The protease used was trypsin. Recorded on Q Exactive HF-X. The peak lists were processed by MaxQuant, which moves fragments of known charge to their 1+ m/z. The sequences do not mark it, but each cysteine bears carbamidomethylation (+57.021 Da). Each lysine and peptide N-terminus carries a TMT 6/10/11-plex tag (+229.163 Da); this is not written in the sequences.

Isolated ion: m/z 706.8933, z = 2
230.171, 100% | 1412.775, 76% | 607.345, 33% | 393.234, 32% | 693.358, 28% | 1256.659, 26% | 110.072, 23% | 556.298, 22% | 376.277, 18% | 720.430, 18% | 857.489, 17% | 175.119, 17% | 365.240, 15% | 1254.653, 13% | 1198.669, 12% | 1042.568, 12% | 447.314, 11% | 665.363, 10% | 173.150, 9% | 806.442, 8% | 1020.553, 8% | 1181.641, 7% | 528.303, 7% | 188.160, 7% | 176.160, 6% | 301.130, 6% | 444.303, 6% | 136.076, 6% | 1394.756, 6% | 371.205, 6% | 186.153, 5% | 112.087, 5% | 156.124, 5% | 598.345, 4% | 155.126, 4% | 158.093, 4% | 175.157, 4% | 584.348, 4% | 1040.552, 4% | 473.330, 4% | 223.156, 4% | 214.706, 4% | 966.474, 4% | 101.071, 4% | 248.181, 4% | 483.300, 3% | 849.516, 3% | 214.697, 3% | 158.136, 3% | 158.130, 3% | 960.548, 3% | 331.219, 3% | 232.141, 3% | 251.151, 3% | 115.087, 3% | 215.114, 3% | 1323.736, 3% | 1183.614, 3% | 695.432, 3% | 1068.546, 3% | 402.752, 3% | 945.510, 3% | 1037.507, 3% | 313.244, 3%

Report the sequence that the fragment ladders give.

From precursor m/z 706.8933 and charge 2+, the neutral mass comes to 1411.772 Da.

The y ions, taken from the C-terminus, build up from water plus a proton (19.018):
y1 376.277: +357.259 = K(+229.16)
y2 447.314: +71.037 = A
y3 607.345: +160.031 = C(+57.02)
y4 720.430: +113.085 = L/I
y5 857.489: +137.059 = H
y6 1020.553: +163.064 = Y
Difference between MH+ and the last y ion: 392.23 = Y with the terminal +229.16

The b series is read from the N-terminus and starts from a proton (1.007):
b1 393.234: +392.227 = Y with the terminal +229.16
b2 556.298: +163.064 = Y
b3 693.358: +137.060 = H
b4 806.442: +113.084 = L/I
b5 966.474: +160.032 = C(+57.02)
b6 1037.507: +71.033 = A
From the last b ion to the whole peptide (MH+, less water): 357.26 = K(+229.16)

The match is the peptide YYHICAK. Its calculated mass is 1411.769 Da. The steps do not tell L from I, so the letters chosen there are not shown by the ladders.

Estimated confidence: almost certain
What each peak is: y1 (376.277) | y2 (447.314) | y3 (607.345) | y4 (720.430) | y5 (857.489) | y6 (1020.553) | b1 (393.234) | b2 (556.298) | b3 (693.358) | b4 (806.442) | b5 (966.474) | b6 (1037.507) | a1 (365.240) | a2 (528.303) | a3 (665.363) | p (1412.775) | imm H (110.072) | imm Y (136.076) | tag ion (230.171)